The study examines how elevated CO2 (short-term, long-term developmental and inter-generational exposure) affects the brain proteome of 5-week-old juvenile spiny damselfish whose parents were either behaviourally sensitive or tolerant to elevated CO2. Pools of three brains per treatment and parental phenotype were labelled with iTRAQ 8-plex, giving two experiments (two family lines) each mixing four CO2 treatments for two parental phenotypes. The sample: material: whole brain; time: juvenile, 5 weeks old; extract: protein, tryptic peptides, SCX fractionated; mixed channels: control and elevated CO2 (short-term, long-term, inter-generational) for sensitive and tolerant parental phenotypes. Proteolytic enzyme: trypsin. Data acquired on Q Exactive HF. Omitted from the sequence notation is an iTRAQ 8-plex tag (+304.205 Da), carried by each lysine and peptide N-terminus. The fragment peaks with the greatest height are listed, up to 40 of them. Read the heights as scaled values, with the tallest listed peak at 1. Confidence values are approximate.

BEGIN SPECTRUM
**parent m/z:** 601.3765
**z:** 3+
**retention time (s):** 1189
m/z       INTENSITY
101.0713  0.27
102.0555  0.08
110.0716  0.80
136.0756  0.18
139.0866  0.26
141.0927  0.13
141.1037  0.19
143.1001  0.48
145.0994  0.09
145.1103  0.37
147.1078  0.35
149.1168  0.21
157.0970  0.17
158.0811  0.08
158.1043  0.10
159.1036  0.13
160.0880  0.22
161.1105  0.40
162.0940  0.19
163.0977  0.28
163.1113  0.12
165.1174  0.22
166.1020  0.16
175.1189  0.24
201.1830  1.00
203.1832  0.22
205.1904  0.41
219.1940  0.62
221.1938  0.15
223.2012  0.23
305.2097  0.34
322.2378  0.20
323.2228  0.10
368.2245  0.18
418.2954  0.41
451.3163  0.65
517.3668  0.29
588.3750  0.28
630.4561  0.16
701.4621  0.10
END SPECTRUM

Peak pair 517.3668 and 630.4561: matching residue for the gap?
The spacing comes out at 113.0893. That corresponds to leucine or isoleucine (L/I), residue mass 113.0841.

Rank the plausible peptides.
LVLSQQQLHK, probability 0.99

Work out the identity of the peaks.
101.0713	imm. Q
110.0716	imm. H
305.2097	intact tag
418.2954	b1
451.3163	y1
517.3668	b2
588.3750	y2
630.4561	b3
701.4621	y3

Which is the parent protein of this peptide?
Dynactin subunit 1 (A0A3Q1GVP8), residues 1233 to 1242; number of other genes with the same peptide: 3.